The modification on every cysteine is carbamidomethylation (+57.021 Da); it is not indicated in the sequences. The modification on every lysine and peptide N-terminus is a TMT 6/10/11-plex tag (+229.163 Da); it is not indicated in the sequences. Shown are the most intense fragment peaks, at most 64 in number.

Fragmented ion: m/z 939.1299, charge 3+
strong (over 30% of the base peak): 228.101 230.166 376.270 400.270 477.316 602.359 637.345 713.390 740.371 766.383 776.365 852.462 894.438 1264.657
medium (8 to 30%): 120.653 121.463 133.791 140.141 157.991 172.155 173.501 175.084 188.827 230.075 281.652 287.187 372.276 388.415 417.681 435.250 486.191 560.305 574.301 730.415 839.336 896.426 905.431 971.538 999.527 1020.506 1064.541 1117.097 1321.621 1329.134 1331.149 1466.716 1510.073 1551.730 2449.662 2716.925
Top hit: GLPTDRFM(ox)WSDVTGLQECTK, probability 0.98
Mods: oxidation on M8; Formula: C117[13C]8H197N29[15N]2O38S2; Calculated monoisotopic mass: 2814.4086 Da; Intensity explained: 58%; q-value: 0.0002; From protein: Tectonin beta-propeller repeat-containing protein 1 (Tecpr1, Q80VP0); Residues: 844-863; Precursor neutral mass: 2814.368 Da; Stretches of unproven order: P3-D5, F7-W9, S10-D11, V12-T13, G14-L15
Annotated peaks: 230.166 is tag ion | 287.187 is b1+ | 372.276 is a2+ | 376.270 is y1+ | 400.270 is b2+ | 435.250 is b6++ | 477.316 is y2+ | 637.345 is y3+ | 713.390 is b5+ | 766.383 is y4+ | 776.365 is b11++ | 852.462 is b6-NH3+ | 894.438 is y5+ | 896.426 is b14-NH3++ | 999.527 is b7-NH3+ | 1064.541 is y7+ | 1264.657 is y9+ | 1466.716 is y11+ | 1551.730 is b11+

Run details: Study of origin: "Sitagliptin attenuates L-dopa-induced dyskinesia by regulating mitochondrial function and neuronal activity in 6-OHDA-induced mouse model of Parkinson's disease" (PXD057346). The origin of the sample is Mus musculus. The sample: run type: fraction series; material: striatum; mixed conditions: vehicle + L-dopa and sitagliptin + L-dopa; fraction: fraction 09. The protease here was trypsin. Acquisition details: instrument Orbitrap Exploris 240, fragmentation HCD.